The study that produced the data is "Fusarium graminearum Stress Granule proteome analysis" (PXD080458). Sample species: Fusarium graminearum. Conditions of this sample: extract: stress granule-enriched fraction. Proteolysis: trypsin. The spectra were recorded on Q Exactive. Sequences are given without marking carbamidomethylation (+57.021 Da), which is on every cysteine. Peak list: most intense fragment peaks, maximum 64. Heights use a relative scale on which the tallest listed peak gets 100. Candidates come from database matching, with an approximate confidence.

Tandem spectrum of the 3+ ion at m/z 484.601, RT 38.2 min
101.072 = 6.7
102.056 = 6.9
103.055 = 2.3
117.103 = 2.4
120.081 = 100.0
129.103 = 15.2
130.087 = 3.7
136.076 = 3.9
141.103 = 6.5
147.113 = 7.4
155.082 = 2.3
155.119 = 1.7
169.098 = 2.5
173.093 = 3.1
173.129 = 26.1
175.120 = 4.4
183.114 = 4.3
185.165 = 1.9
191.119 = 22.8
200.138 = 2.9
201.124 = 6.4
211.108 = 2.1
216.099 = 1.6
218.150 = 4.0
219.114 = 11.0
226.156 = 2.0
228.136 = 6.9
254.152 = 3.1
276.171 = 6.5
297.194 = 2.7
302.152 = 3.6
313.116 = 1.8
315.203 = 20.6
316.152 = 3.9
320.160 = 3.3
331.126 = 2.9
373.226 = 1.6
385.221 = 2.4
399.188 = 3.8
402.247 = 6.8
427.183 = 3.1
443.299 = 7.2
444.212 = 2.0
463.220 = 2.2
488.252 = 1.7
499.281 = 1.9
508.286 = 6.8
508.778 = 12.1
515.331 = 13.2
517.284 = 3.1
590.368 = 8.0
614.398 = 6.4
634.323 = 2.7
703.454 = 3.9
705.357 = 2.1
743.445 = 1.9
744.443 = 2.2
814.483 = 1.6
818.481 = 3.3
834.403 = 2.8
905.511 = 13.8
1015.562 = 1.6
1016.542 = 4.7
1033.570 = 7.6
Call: FATVQSDIFKPAK
Assignment confidence: 0.99
PTMs: none
Theoretical neutral mass: 1450.7820 Da
Protein's organism: Gibberella zeae
Precursor neutral mass: 1450.781 Da
Cleavage: one end was not made by the enzyme
Residues the ladder does not order: F1-A2
Assignments:
ion	m/z
Q immonium	101.07
F immonium	120.08
y_1-H2O	129.10
y_1-NH3	130.09
internal PA-CO	141.10
y_1	147.11
internal AT-H2O	155.08
internal PA	169.10
internal AT	173.09
a_2	191.12
y_2-H2O	200.14
y_2-NH3	201.12
internal QS	216.10
y_2	218.15
b_2	219.11
internal KP	226.16
internal VQ	228.14
internal FK	276.17
y_3-H2O	297.19
b_3-H2O	302.15
internal QSD-H2O	313.12
y_3	315.20
internal SDI	316.15
b_3	320.16
internal QSD	331.13
internal FKP	373.23
y_4	443.30
internal QSDI	444.21
internal SDIF	463.22
y_9-H2O++	508.29
y_9-NH3++	508.78
y_9++	517.28
y_5	590.37
b_6	634.32
y_6	703.45
y_7	818.48
y_8	905.51
y_9-H2O	1015.56
y_9-NH3	1016.54
y_9	1033.57